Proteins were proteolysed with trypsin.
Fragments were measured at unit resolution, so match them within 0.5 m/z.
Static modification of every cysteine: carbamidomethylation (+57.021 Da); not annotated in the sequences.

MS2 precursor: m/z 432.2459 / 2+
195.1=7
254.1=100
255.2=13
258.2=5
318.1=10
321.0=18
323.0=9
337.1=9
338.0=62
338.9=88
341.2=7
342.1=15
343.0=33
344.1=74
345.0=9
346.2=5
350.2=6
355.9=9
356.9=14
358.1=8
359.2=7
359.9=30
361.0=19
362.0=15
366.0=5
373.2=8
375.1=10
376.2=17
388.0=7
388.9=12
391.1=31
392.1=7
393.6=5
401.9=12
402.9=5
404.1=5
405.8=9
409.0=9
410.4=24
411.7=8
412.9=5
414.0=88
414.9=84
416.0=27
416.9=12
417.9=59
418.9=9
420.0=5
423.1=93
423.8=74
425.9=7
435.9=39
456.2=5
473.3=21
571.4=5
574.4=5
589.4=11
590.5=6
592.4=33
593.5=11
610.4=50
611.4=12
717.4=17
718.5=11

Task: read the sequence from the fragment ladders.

Precursor: m/z 432.2459; charge: 2+; neutral mass: 862.477 Da.

The y ions, taken from the C-terminus, build up from water plus a proton (19.018):
y ion 376.2: +357.2 = residues not identified by this step
y ion 473.3: +97.1 = P
y ion 610.4: +137.1 = H
Last y -> MH+ (whole peptide): 253.1 = possibly P + R

Start at 1.007 (a proton) and follow the b series from the N-terminus:
b2 254.1: +253.1 = possibly P + R
b3 391.1: +137.0 = H
b5 589.4: +198.3 = possibly P + T, or V + V
b6 717.4: +128.0 = K/Q
The last b ion falls 128.1 short of MH+ minus water, which corresponds to K/Q

The complement of y 376.2 lies 101.1 from b 589.4: T

Partial sequence: [gap 253.1]HPT(K/Q)(K/Q).

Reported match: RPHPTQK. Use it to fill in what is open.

RP weighs 253.154, for the gap of 253.1.
Peptide mass: 862.477 Da (calculated).

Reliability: 0.95
Peaks accounted for:
* 254.1 = b2
* 258.2 = y2-17
* 373.2 = b3-18
* 376.2 = y3
* 391.1 = b3
* 392.1 = b3 13C
* 423.1 = precursor-18(2+)
* 456.2 = y4-17
* 473.3 = y4
* 571.4 = b5-18
* 589.4 = b5
* 610.4 = y5
* 611.4 = y5 13C
* 717.4 = b6